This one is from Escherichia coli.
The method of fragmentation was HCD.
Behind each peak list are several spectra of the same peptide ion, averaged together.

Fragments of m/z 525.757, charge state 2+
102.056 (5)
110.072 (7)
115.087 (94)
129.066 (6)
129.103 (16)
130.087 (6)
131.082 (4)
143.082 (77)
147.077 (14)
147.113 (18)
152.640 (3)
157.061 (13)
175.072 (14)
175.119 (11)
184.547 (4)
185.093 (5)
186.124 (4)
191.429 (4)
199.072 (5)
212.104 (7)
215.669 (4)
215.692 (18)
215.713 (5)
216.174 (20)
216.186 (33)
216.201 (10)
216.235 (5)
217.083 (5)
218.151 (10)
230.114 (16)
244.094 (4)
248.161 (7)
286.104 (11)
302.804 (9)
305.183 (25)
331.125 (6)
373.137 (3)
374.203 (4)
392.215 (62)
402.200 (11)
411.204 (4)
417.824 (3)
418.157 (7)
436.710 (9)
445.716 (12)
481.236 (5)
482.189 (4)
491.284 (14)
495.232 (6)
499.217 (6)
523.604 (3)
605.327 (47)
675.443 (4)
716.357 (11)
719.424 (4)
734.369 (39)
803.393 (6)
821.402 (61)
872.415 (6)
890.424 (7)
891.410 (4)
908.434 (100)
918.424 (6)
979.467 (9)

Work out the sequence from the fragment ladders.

With a charge of 2+, the precursor at m/z 525.757 amounts to 1049.499 Da as a neutral molecule.

y ladder, read from the C-terminal end, beginning with water plus a proton (19.018):
y1 147.113: +128.095 = K
y2 218.151: +71.038 = A
y3 305.183: +87.032 = S
y4 392.215: +87.032 = S
y5 491.284: +99.069 = V
y6 605.327: +114.043 = N
y7 734.369: +129.042 = E
y8 821.402: +87.033 = S
y9 908.434: +87.032 = S
y10 979.467: +71.033 = A
Interval from the last y ion to the full peptide (MH+): 71.04 = A

We read the b series from the N-terminus, starting from a proton (1.007):
b2 143.082: +142.075 = a mass that would fit A + A
b3 230.114: +87.032 = S

The spectrum matches AASSENVSSAK, whose calculated mass is 1049.499 Da.

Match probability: 99%
Peak labels:
908.434 y9
115.087 a2
143.082 b2
392.215 y4
821.402 y8
605.327 y6
734.369 y7
305.183 y3
147.113 y1
129.103 y1-H2O
230.114 b3
491.284 y5
147.077 internal SS-CO
175.072 internal SS
157.061 internal SS-H2O
445.716 y9-H2O^2
716.357 y7-H2O
402.200 y8-H2O^2
218.151 y2
979.467 y10
418.157 internal SSEN
890.424 y9-H2O
212.104 b3-H2O
803.393 y8-H2O
331.125 internal SEN
130.087 y1-NH3
199.072 internal SE-H2O
102.056 E immonium
217.083 internal SE
481.236 y10-H2O^2
891.410 y9-NH3
244.094 internal EN
374.203 y4-H2O
411.204 y8^2